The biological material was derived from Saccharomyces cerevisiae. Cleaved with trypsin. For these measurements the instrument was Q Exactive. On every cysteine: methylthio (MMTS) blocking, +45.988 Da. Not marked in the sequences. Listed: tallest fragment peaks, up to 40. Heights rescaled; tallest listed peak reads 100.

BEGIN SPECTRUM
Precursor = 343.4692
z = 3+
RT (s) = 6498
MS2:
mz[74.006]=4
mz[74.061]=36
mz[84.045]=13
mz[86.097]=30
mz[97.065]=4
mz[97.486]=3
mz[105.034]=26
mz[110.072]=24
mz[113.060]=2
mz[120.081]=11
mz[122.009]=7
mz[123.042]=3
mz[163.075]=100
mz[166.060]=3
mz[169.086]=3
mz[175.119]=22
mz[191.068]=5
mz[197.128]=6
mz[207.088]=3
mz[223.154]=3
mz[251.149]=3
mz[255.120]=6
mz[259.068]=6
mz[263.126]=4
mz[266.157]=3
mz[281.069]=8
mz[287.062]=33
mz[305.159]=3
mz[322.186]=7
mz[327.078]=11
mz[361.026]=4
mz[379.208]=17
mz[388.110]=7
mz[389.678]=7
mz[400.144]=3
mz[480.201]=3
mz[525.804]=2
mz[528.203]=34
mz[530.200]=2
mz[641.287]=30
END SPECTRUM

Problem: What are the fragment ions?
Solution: 175.119 y(1) +R, 322.186 y(2) +F, 379.208 y(3) +G, 528.203 y(4) +C, 641.287 y(5) +I, 389.678 y(6)++ +H, 388.110 b(3) +TCH, 305.159 y(2)-NH3, 74.061 a(1), 223.154 int. HI-CO, 251.149 int. HI, 259.068 int. CH-CO, 287.062 int. CH, 400.144 int. CHI, 86.097 immonium L/I, 110.072 immonium H, 120.081 immonium F

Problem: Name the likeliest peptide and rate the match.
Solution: TCHICGFR
Match confidence: near certain